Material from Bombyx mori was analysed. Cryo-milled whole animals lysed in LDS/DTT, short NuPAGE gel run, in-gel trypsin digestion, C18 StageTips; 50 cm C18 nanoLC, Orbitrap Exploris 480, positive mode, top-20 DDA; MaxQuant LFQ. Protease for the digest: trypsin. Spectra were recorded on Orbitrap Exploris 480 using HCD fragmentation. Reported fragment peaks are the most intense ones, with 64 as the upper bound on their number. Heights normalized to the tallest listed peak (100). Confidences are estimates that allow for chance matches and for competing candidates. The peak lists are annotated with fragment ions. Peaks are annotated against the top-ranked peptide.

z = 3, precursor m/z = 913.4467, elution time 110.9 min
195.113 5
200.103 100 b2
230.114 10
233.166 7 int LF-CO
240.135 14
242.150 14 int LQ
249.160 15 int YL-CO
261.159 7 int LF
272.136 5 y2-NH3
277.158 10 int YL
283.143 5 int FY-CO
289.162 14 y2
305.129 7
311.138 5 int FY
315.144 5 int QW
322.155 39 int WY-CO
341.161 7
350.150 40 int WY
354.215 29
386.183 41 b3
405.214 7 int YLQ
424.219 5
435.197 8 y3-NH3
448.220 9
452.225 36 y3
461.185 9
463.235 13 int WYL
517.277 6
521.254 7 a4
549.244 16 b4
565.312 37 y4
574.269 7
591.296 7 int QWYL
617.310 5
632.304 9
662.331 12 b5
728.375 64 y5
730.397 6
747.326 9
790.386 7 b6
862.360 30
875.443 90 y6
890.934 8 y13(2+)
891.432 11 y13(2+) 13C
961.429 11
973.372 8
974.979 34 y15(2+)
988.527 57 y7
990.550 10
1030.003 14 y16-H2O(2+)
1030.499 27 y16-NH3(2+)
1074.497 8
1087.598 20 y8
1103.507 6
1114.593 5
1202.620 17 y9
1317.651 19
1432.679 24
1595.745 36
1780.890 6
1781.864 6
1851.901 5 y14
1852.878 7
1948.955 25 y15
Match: AQWYLQPAK[Carboxymethyl]YDNDVLFYIYNR
Conf.: more likely than not